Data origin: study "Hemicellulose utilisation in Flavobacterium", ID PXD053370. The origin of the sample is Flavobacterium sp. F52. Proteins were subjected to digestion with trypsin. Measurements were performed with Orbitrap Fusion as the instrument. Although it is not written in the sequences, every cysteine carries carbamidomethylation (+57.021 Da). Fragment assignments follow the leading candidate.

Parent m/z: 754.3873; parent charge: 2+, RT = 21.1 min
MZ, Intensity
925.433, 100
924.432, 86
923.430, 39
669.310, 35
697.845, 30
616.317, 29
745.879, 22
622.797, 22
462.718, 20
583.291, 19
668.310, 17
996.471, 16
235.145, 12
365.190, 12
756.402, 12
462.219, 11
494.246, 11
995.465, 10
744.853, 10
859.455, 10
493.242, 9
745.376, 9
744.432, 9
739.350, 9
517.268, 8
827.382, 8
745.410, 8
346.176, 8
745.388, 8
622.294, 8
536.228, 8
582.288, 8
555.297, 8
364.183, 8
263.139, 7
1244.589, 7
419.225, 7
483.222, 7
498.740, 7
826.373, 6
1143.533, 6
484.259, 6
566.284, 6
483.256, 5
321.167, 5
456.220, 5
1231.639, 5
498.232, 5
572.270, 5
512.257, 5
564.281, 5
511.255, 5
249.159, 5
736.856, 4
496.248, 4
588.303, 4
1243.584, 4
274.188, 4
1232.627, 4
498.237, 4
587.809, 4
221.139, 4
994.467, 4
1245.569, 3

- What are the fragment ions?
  {"y12++": 697.845, "y11++": 616.317, "precursor-NH3++": 745.879, "y7": 859.455, "y6": 744.432, "y4": 517.268, "precursor-H2O++": 745.388, "b5": 536.228, "y11": 1231.639, "a2": 249.159, "b9++": 496.248, "y2": 274.188, "y10++": 587.809}

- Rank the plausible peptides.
  #1 IYGSDIDKVNEVR 0.99
Likely co-fragmented peptide: YVTFAPSAPGHDSR [z=2] - b2 263.139, b3 364.183, b4 511.255, b5 582.288, y6 668.310, y8 826.373, y9 923.430, y10 994.467